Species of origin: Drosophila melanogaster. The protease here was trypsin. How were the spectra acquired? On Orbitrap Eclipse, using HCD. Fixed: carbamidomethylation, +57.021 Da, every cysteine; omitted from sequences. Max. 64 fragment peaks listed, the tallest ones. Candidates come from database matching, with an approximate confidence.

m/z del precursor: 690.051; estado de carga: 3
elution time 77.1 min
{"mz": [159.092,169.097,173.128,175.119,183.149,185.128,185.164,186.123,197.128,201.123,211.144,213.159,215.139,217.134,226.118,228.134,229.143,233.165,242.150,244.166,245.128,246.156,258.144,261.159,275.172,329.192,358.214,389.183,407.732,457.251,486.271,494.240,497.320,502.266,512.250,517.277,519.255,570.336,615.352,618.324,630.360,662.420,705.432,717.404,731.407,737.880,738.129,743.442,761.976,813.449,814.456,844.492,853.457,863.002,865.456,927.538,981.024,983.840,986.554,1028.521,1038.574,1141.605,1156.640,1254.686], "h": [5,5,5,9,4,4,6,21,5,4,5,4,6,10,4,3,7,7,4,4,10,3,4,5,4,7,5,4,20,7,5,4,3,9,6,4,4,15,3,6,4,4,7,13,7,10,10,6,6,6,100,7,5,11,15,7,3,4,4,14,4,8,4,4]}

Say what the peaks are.
175.12 [y1]; 329.19 [y3]; 457.25 [y4]; 570.34 [y5]; 717.40 [y6]; 814.46 [y7]; 407.73 [y7 2+]; 927.54 [y8]; 512.25 [b4]; 865.46 [b7]; 1028.52 [b8]; 1141.61 [b9]; 1254.69 [b10]; 494.24 [b4-H2O]; 183.15 [internal LP-CO]; 197.13 [internal IT-H2O]; 211.14 [internal LP]; 215.14 [internal IT]; 217.13 [internal PF-CO]; 226.12 [internal PQ]; 233.17 [internal FL-CO]; 242.15 [internal LQ]; 245.13 [internal PF]; 261.16 [internal FL]; 358.21 [internal LPF]; 389.18 [internal PQY]; 486.27 [internal PFLQ]; 502.27 [internal PQYL]; 517.28 [internal KPQY]; 615.35 [internal PQYLL]; 159.09 [imm W]

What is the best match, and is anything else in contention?
(-17.03)-QWITKPQYLLPFLQPGR - 99%